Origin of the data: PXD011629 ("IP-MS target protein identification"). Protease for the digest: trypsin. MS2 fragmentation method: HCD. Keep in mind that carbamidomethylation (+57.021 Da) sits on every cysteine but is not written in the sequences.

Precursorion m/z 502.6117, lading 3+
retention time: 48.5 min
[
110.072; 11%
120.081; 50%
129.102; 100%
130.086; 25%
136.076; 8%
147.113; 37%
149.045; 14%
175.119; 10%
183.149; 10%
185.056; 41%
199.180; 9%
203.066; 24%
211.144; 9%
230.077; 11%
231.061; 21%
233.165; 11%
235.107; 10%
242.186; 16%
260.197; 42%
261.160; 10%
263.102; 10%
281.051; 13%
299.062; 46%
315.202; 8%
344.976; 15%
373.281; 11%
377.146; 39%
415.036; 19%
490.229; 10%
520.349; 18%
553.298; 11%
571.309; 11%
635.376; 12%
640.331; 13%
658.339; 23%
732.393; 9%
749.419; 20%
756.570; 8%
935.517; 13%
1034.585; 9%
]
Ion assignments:
- 147.113: y1 +K
- 260.197: y2 +I
- 373.281: y3 +I
- 520.349: y4 +F
- 635.376: y5 +D
- 749.419: y6 +N
- 935.517: y8 +SV
- 1034.585: y9 +V
- 231.061: b2 +DD
- 571.309: b5 +IKV
- 658.339: b6 +S
- 129.102: y1-H2O
- 130.086: y1-NH3
- 242.186: y2-H2O
- 732.393: y6-NH3
- 553.298: b5-H2O
- 640.331: b6-H2O
- 203.066: a2
- 230.077: int. ND
- 233.165: int. FI-CO
- 235.107: int. DF-CO
- 261.160: int. FI
- 263.102: int. DF
- 315.202: int. KVS
- 377.146: int. NDF
- 490.229: int. NDFI
- 120.081: imm(F)
Possible identities:
1. DDIKVSVNDFIIK: 0.99
Elemental formula: C68H112N16O22
Monoisotopic mass: 1504.8137 Da
Precursor mass error: -0.3 ppm
Matched intensity: 73%
Source protein: Pyruvate dehydrogenase protein X component, mitochondrial (PDHX, O00330)
Protein's organism: Homo sapiens
Precursor neutral mass: 1504.813 Da
Residues the ladder does not order: I3-K4